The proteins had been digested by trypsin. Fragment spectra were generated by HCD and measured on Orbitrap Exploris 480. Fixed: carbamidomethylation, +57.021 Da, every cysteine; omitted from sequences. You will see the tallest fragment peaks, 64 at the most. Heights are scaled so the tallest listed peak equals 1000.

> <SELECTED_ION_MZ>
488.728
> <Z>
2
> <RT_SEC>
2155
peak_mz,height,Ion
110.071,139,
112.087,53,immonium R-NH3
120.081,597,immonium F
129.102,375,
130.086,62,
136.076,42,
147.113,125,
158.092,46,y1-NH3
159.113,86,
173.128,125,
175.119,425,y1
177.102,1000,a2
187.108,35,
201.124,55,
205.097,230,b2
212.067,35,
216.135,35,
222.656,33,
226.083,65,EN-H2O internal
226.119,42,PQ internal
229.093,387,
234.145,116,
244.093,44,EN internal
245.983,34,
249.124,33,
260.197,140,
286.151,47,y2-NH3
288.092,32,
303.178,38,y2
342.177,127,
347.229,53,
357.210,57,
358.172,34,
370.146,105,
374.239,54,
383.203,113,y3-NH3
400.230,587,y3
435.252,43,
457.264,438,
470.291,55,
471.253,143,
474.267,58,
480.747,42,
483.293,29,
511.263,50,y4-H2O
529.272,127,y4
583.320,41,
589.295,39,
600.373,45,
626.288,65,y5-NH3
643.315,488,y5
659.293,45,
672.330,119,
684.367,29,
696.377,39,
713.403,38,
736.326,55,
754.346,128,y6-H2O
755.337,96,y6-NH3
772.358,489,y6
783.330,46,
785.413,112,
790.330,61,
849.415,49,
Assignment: GFENEPQR (confidence 0.99)
Mods: none
Calculated monoisotopic mass: 975.4410 Da
Bond coverage: 6 of 7
Neutral mass: 975.441 Da
Order not shown by the fragments: G1-F2